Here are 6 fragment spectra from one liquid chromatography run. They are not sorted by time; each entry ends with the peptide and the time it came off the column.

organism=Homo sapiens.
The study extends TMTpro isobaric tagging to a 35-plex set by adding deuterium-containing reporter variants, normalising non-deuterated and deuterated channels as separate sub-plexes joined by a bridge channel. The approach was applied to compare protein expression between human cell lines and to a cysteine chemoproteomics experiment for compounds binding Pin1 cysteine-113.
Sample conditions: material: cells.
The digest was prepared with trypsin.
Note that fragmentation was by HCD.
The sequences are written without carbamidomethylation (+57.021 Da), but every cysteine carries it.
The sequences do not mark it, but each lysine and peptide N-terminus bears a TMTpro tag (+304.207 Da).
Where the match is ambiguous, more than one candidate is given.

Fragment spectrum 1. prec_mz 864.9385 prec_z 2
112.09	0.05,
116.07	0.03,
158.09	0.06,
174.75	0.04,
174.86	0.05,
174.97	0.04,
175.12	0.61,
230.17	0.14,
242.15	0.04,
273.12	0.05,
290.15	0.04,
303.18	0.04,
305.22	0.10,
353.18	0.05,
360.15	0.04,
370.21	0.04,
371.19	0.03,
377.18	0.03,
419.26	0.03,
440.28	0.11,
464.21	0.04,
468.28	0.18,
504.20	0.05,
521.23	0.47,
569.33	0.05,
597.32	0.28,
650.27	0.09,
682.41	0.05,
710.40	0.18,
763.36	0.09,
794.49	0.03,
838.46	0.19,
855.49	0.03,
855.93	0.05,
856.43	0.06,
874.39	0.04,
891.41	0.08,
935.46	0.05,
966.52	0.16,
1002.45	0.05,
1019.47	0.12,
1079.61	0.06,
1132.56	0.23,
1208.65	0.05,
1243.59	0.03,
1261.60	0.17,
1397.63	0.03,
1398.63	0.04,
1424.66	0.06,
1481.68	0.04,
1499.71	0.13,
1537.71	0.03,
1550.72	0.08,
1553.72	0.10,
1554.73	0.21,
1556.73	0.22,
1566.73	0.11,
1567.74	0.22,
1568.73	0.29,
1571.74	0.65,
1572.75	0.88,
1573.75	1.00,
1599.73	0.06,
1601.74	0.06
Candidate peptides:
- YELQQLEGSSDR [99%]
Identified fragments: y1 175.12, y5 521.23, b2 597.32, y10 1132.56, b4 838.46, b1 468.28, b3 710.40, y11 1261.60, b5 966.52, y9 1019.47, a1 440.28, whole tag 305.22, y6 650.27, y7 763.36, y8 891.41, b6 1079.61, y1-NH3 158.09, precursor-NH3(2+) 856.43, a2 569.33, int ELQ-H2O 353.18, immonium R-NH3 112.09, y5-NH3 504.20, b7 1208.65, y2-NH3 273.12, precursor-H2O(2+) 855.93, a3 682.41, y9-NH3 1002.45, y3-NH3 360.15, y8-NH3 874.39, int LQQ 370.21, int LQ 242.15, y4 464.21, y2 290.15, y3 377.18, y11-H2O 1243.59, int ELQ 371.19
Recorded at 37.7 min

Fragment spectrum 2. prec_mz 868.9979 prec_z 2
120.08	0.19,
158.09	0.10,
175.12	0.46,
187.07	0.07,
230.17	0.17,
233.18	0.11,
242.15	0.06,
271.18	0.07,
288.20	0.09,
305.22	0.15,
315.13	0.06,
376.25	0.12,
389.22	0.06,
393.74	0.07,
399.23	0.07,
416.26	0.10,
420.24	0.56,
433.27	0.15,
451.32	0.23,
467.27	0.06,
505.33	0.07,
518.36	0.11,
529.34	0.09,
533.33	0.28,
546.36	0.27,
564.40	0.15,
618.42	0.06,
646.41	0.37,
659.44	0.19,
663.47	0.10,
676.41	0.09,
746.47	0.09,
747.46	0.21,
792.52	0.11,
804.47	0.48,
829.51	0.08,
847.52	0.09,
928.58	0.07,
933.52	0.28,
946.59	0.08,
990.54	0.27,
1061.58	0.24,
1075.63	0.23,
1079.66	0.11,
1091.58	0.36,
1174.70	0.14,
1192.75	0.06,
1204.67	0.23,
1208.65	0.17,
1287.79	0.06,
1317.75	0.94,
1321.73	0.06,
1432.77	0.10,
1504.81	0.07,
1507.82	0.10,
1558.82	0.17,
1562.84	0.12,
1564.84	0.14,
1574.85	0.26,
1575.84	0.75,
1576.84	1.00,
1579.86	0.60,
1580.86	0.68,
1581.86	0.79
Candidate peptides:
- DLLTGEQFIQLR [99%]
Identified fragments: y11 1317.75, b1 420.24, b5 804.47, y1 175.12, b3 646.41, y9 1091.58, b2 533.33, b6 933.52, y8 990.54, b7 1061.58, y10 1204.67, b4 747.46, immonium F 120.08, b8 1208.65, whole tag 305.22, y1-NH3 158.09, y3 416.26, b10-NH3 1432.77, y5 676.41, y2 288.20, y4 529.34, a2 505.33, y2-NH3 271.18, int GE 187.07, y3-NH3 399.23, y7(2+) 467.27, int GEQ 315.13, b9 1321.73, int QFI 389.22, int IQ 242.15, a3 618.42
Recorded at 80.8 min

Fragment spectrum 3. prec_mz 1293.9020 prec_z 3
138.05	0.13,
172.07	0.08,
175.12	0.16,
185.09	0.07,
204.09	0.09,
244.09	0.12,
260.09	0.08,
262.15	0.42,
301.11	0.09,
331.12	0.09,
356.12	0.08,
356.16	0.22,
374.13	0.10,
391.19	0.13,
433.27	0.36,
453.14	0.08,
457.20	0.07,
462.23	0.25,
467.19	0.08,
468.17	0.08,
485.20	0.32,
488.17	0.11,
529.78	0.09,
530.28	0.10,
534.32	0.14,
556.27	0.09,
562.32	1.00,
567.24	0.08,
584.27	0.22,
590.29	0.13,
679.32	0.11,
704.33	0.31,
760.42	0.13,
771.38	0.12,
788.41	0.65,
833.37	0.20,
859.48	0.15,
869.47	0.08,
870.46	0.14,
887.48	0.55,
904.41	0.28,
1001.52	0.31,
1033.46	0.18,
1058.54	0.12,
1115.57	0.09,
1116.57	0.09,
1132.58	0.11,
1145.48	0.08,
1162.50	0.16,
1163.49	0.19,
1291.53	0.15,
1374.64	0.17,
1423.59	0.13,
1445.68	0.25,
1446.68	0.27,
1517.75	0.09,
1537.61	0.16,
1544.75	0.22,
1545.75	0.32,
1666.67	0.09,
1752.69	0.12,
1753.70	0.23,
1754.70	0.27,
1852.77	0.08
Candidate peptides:
- QEPEVNGGSGDAVPSGNEVSENMEEEAENQAESR [99%]
Identified fragments: b2 562.32, b4 788.41, b5 887.48, y2 262.15, b1 433.27, int PSGNE 485.20, b13+i 1545.75, b6 1001.52, y6 704.33, y8 904.41, y15+2i 1754.70, b12+i 1446.68, b12 1445.68, y4 462.23, y15+i 1753.70, b13 1544.75, int PSGN 356.16, int PSGNEV 584.27, y7 833.37, y10+i 1163.49, y9 1033.46, b11 1374.64, y10 1162.50, y1 175.12, y11 1291.53, a5 859.48, a2 534.32, b5-NH3 870.46, y3 391.19, y5 590.29, a4 760.42, y15 1752.69, b7 1058.54, int NE 244.09, b4-NH3 771.38, b8+i 1116.57, int GNE 301.11, b8 1115.57, int SEN 331.12, int NG 172.07, y10-NH3 1145.48, int SGD 260.09, b5-H2O 869.47, int PS 185.09
Recorded at 48.2 min

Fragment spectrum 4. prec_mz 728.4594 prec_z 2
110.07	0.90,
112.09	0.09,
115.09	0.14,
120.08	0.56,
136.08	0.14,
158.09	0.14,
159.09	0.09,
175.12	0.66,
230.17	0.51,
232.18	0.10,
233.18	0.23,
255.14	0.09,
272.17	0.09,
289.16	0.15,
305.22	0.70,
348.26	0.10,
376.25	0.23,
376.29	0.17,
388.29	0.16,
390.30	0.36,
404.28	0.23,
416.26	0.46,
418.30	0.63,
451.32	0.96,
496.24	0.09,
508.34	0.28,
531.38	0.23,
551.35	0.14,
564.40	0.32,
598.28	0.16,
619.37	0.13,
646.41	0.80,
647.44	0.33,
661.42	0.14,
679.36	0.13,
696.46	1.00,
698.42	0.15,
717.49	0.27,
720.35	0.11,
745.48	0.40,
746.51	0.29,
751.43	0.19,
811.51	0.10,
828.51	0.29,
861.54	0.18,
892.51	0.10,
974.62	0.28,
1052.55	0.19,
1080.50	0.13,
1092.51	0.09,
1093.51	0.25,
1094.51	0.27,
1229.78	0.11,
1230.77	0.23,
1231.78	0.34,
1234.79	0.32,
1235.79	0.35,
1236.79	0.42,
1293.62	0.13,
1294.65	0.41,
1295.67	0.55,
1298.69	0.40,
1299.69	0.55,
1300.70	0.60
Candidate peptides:
- ILDVM(ox)LK [99%]
Identified fragments: precursor-CH4SO(2+) 696.46, y1 451.32, b3 646.41, whole tag 305.22, b1 418.30, b4 745.48, a1 390.30, y3-CH4SO 647.44, y2 564.40, b5-CH4SO 828.51, y4-CH4SO 746.51, y6-CH4SO 974.62, a4 717.49, b2 531.38, y5-CH4SO 861.54, b5 892.51
Recorded at 71.5 min

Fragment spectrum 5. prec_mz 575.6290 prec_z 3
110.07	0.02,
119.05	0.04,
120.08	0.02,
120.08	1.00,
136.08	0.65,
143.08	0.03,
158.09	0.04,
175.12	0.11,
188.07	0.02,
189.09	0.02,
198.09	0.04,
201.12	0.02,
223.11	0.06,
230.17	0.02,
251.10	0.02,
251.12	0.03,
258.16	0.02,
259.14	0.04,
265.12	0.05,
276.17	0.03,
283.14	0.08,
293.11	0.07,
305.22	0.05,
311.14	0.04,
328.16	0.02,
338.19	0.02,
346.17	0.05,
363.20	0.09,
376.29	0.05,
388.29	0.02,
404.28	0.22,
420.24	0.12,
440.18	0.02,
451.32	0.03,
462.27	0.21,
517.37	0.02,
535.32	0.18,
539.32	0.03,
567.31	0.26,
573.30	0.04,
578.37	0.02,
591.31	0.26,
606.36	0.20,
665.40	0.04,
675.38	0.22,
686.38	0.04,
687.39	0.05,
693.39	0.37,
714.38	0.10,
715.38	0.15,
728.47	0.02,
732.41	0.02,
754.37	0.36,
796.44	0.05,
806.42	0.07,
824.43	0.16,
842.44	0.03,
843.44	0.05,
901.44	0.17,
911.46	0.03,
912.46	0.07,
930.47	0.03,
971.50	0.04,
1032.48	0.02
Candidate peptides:
- VMASMFYEVSTR [99%]
Identified fragments: immonium F 120.08, immonium Y 136.08, b4 693.39, y6 754.37, y5 591.31, b1 404.28, b4-H2O 675.38, y4 462.27, b3 606.36, b2 535.32, y7 901.44, b5 824.43, y1 175.12, y3 363.20, int FY-CO 283.14, int YE 293.11, b5-H2O 806.42, a1 376.29, whole tag 305.22, a5 796.44, int YE-CO 265.12, y3-NH3 346.17, y2-NH3 259.14, y1-NH3 158.09, b6 971.50, y5-H2O 573.30, a4 665.40, int FY 311.14, y2 276.17, y8 1032.48, int FYE 440.18, a3 578.37, y2-H2O 258.16, int ST 189.09
Recorded at 77.5 min

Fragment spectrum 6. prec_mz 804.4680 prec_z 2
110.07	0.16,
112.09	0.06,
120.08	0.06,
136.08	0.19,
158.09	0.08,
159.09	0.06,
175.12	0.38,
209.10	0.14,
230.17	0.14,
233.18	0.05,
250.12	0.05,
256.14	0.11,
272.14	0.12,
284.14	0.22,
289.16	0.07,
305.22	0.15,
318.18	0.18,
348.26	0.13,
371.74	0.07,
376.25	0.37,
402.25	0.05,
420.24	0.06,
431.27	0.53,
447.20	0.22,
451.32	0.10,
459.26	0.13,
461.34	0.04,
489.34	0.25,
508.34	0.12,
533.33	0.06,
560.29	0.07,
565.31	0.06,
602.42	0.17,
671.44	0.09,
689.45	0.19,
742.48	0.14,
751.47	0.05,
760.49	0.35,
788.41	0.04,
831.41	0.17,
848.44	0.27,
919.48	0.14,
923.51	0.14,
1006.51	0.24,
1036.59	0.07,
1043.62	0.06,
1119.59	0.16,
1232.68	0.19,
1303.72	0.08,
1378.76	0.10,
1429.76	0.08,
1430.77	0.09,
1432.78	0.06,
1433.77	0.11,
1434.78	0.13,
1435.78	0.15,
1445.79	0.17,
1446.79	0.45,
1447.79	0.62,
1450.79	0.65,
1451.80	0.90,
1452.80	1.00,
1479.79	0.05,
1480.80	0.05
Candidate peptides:
- ALLSAPWYLNR [99%]
Identified fragments: y1 175.12, b1 376.25, b5 760.49, y6 848.44, b2 489.34, y8 1006.51, int PWY 447.20, y10 1232.68, b4 689.45, immonium Y 136.08, y6-NH3 831.41, b3 602.42, y9 1119.59, whole tag 305.22, y7 919.48, b5-H2O 742.48, a1 348.26, y2-NH3 272.14, b4-H2O 671.44, y1-NH3 158.09, int PWYL 560.29, y2 289.16, immonium R-NH3 112.09, b7 1043.62, y4 565.31, immonium W 159.09, y3 402.25, a2 461.34
Recorded at 80.8 min